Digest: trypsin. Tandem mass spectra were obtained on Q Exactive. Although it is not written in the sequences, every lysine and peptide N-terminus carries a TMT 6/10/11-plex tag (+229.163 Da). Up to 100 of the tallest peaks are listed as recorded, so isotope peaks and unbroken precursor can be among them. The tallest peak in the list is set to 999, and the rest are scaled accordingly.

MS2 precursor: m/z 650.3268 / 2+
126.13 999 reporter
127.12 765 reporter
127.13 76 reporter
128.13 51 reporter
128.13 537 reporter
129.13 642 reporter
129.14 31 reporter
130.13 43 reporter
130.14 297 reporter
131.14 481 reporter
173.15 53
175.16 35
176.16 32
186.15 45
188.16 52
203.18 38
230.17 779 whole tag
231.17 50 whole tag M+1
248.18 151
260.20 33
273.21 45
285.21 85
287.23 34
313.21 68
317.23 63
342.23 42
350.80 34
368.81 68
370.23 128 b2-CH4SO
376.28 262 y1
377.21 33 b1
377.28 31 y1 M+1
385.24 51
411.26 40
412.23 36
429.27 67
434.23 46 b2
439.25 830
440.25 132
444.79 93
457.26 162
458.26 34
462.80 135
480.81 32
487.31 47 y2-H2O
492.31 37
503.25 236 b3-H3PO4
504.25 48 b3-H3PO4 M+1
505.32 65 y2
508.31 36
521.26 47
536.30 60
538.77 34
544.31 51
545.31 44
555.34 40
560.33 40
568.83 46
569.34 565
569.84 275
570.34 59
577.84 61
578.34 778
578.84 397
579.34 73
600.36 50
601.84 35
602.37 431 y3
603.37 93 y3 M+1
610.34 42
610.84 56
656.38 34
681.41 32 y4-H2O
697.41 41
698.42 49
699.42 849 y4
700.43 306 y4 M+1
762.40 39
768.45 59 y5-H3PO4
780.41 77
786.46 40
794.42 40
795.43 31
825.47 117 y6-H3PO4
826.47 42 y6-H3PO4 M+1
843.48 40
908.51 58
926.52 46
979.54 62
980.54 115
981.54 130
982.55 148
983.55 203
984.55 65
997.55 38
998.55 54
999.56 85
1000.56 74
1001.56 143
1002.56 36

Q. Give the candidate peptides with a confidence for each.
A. M[Oxidation]GS[Phospho]PPEK (confidence 0.99)